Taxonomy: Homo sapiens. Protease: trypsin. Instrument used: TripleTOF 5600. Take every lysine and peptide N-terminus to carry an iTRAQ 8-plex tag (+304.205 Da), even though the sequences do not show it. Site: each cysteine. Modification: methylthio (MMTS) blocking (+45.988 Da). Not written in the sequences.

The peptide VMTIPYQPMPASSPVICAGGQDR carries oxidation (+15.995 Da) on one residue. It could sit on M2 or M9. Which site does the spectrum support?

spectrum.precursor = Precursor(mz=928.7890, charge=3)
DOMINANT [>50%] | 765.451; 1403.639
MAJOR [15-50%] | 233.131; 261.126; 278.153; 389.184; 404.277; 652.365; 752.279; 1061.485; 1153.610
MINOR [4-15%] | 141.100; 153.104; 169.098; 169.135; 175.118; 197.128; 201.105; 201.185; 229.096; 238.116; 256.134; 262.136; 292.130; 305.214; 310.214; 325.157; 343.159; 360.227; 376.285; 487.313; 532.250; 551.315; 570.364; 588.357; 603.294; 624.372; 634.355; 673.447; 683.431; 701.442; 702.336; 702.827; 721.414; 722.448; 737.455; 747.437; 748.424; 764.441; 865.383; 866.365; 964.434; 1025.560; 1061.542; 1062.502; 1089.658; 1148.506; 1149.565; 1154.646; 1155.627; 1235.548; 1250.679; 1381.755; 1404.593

b3 at 652.365, b4 at 765.451 and b7 at 1153.610: consistent with M2, not with M9. It is on M2, making the peptide VM[Oxidation]TIPYQPMPASSPVICAGGQDR.

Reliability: secure
Identified fragments: 175.118 = y1 | 238.116 = y4^2 | 532.250 = y5 | 603.294 = y6 | 752.279 = y7 | 964.434 = y9 | 1061.485 = y10 | 1148.506 = y11 | 1235.548 = y12 | 1403.639 = y14 | 702.336 = y14^2 | 404.277 = b1 | 551.315 = b2 | 652.365 = b3 | 765.451 = b4 | 1025.560 = b6 | 1153.610 = b7 | 1250.679 = b8 | 634.355 = b3-18 | 747.437 = b4-18 | 376.285 = a1 | 624.372 = a3 | 737.455 = a4 | 169.098 = internal PA | 169.135 = internal PV-28 | 197.128 = internal PV | 292.130 = internal YQ | 310.214 = internal PVI | 343.159 = internal PASS | 389.184 = internal PYQ | 305.214 = tag ion